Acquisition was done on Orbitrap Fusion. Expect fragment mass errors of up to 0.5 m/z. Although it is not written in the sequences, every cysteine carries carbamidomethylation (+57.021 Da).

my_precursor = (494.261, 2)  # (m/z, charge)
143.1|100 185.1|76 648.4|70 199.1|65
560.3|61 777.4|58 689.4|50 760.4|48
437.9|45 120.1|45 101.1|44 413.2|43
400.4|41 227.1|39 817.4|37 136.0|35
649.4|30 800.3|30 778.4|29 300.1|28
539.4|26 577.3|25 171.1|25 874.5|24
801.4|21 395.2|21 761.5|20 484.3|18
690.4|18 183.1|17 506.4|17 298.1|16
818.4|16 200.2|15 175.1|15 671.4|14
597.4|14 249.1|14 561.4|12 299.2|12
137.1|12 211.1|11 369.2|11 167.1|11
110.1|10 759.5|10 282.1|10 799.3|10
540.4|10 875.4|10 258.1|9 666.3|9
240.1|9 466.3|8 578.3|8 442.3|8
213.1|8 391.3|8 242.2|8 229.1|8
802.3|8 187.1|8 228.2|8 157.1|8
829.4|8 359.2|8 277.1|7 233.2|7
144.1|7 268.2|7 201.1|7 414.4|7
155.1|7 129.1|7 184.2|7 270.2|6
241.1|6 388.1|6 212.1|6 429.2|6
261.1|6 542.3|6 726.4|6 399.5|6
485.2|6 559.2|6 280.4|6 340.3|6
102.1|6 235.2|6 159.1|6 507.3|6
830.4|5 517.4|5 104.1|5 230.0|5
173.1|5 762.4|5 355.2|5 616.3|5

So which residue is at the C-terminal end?
Arginine, i.e. R.

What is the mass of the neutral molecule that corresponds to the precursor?
With 1.00728 as the proton mass, (m/z − 1.00728) × 2 = 986.507 Da.

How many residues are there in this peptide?
8 residues.

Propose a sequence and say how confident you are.
* GLQEFLDR[Label:13C(6)15N(4)] [very high, 99%]

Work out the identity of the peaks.
185.1 [y1+], 300.1 [y2+], 413.2 [y3+], 560.3 [y4+], 689.4 [y5+], 817.4 [y6+], 171.1 [b2+], 299.2 [b3+], 167.1 [y1-H2O+], 395.2 [y3-H2O+], 542.3 [y4-H2O+], 800.3 [y6-NH3+], 143.1 [a2+], 282.1 [b3-NH3+ or y2-H2O+], 671.4 [b6-NH3+ or y5-H2O+], 120.1 [immonium F], 414.4 [y3+ iso1], 561.4 [y4+ iso1], 690.4 [y5+ iso1], 818.4 [y6+ iso1]

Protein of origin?
Nuclear pore complex protein Nup155 (NUP155, O75694), residues 716 to 723.

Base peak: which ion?
The peak at m/z 143.1 is a2+: the first 2 residues (GL), charge 1+, minus CO.

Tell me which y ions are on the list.
y1, y2, y3, y4, y5 and y6.